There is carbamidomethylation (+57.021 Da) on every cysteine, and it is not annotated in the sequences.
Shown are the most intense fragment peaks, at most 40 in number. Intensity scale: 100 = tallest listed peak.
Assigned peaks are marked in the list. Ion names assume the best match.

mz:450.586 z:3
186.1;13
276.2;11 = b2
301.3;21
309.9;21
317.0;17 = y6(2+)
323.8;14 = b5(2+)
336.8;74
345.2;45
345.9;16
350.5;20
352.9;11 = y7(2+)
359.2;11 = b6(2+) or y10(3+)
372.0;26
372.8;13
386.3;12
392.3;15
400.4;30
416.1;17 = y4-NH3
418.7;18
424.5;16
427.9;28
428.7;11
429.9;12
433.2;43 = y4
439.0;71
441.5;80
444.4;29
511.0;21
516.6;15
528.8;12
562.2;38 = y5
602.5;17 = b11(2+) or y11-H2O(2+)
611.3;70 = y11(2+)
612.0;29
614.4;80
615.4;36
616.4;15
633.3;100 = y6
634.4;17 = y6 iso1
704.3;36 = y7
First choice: KFKEIAAEQGTK
Probability correct: 0.99
Not ruled out: none in contention
Mods: none; Calculated monoisotopic mass: 1348.7351 Da; Share of listed intensity explained: 34%; Bonds covered: 6 of 11; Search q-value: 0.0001; Neutral mass: 1348.736 Da; Residues the ladder does not order: K3-I5, Q9-K12

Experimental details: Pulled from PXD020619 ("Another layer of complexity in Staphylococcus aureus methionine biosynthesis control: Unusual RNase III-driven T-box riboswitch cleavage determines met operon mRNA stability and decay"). The sample is from Staphylococcus aureus subsp. aureus str. Newman. The protease here was trypsin. Fragmentation was carried out by CID. Fragment masses are of low resolution, good to about 0.5 m/z.